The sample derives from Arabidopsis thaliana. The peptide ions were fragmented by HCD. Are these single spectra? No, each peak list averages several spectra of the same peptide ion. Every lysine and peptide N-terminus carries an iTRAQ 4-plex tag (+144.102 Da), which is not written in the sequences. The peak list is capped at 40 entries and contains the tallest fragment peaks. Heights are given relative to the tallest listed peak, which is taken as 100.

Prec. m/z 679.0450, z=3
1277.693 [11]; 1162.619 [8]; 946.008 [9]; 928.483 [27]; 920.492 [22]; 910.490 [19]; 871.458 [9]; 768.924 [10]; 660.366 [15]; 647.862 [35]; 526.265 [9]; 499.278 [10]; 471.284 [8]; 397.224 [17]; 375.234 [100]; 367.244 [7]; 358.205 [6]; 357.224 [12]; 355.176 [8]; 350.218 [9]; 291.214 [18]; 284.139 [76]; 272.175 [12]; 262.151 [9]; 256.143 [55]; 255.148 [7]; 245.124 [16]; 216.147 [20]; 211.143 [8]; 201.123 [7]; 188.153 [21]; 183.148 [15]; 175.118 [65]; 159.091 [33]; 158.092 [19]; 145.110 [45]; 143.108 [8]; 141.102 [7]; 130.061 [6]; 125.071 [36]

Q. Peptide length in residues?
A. A total of 17 residues.

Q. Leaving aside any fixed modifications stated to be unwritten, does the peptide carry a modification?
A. Modifications to report: none.

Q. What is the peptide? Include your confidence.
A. APWLEPLRGPNGLDLSR, 0.99

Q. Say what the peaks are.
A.
* 145.110 = intact tag
* 158.092 = y1-NH3+
* 159.091 = Imm-W
* 175.118 = y1+
* 183.148 = int(PL-CO)
* 188.153 = a1+
* 201.123 = int(LS)
* 211.143 = int(PL)
* 216.147 = b1+
* 245.124 = y2-NH3+
* 256.143 = int(PW-CO)
* 262.151 = y2+
* 284.139 = int(PW)
* 357.224 = y3-H2O+
* 358.205 = y3-NH3+
* 367.244 = int(PLR)
* 375.234 = y3+
* 397.224 = int(PWL)
* 471.284 = a3+
* 499.278 = b3+
* 526.265 = int(PWLE)
* 647.862 = y12++
* 660.366 = y6+
* 768.924 = y14++
* 871.458 = y8+
* 910.490 = y16++
* 928.483 = y9+
* 1277.693 = y12-NH3+

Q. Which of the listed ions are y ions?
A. y1, y2, y3, y6, y8, y9, y12, y14 and y16.

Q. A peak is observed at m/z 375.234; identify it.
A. That's y3+ at m/z 375.234, in other words the last 3 residues (LSR), charge 1+.

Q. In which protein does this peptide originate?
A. Photosystem II CP43 reaction center protein (psbC, P56778), residues 363 to 379.

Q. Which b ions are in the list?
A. b1 and b3.